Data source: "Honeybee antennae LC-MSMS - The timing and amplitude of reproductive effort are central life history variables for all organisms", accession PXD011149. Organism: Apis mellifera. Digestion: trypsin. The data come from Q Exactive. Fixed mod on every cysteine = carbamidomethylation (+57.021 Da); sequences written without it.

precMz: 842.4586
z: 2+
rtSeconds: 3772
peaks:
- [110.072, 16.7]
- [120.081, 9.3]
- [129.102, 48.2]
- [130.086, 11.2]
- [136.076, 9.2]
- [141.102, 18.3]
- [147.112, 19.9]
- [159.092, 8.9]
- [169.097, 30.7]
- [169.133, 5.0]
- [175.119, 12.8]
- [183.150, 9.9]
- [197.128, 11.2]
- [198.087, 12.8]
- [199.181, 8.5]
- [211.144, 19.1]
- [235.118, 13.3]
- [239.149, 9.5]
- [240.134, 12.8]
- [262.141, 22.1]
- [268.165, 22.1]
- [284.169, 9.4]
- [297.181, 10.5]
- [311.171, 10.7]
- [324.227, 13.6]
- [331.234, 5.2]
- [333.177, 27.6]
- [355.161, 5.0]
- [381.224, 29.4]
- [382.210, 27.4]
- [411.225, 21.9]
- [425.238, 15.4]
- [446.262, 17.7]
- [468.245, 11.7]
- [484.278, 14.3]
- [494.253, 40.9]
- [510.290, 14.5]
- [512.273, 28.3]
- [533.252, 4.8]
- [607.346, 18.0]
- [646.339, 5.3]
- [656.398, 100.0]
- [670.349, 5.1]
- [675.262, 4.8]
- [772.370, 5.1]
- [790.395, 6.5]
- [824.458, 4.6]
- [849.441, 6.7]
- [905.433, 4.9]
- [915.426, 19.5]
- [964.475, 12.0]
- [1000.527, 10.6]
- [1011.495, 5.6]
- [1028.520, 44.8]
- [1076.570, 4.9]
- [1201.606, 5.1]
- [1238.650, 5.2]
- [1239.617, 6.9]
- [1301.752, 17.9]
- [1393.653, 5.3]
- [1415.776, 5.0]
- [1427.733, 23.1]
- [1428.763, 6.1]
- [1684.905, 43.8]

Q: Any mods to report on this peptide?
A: None.

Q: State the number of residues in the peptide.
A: 16 amino acid residues.

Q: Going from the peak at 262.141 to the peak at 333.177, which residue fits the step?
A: The spacing comes out at 71.036. That corresponds to alanine (A), residue mass 71.037.

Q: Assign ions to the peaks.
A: 656.40: y6 | 129.10: y1-H2O | 1028.52: b10 | 333.18: y3 | 1427.73: y14 | 262.14: y2 | 147.11: y1 | 915.43: b9 | 446.26: y4 | 510.29: internal-PLLAD | 324.23: internal-IPL | 240.13: b2-NH3 | 130.09: y1-NH3 | 1000.53: a10 | 239.15: b2-H2O | 1011.50: b10-NH3 | 1238.65: b12 | 670.35: b7

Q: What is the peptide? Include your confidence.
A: KQGGLGEMNIPLLADK
P(correct): 99%

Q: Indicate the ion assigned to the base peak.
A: Identity of m/z 656.398: y6 - the last 6 residues (PLLADK), charge 1+.